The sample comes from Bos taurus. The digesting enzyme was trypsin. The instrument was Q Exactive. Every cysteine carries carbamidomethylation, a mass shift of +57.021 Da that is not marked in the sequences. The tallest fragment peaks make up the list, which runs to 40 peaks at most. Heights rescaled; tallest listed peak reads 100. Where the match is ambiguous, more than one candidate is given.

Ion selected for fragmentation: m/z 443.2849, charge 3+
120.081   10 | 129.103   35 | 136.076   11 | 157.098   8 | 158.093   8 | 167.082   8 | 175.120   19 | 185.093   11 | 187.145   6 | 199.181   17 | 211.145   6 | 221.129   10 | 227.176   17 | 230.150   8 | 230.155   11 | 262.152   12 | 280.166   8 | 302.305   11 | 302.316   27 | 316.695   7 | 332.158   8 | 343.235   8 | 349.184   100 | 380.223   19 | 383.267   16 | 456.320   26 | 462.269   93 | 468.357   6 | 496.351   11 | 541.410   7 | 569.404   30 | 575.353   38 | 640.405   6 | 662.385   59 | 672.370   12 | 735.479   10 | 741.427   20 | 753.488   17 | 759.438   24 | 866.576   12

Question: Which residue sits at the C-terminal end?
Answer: Arginine, written R.

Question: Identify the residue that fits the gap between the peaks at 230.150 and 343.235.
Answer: They sit 113.085 apart, and that matches leucine or isoleucine (L/I) (residue mass 113.084).

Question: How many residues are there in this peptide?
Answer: The peptide has 12 residues.

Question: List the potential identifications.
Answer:
1. TKLLLPSLISSR, near certain

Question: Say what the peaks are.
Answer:
157.098  PS-CO internal
158.093  y1-NH3+
167.082  PS-H2O internal
175.120  y1+
185.093  PS internal
199.181  LL-CO internal
211.145  LP internal
227.176  LL internal
230.150  b2+
262.152  y2+
332.158  y3-NH3+
343.235  b3+
349.184  y3+
380.223  y7++
456.320  b4+
462.269  y4+
468.357  KLLL internal
541.410  a5+
569.404  b5+
575.353  y5+
662.385  y6+
735.479  b7-H2O+
741.427  y7-H2O+
753.488  b7+
759.438  y7+
866.576  b8+

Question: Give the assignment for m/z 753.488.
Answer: The peak at m/z 753.488 is assigned to b7+, which represents the first 7 residues (TKLLLPS), charge 1+.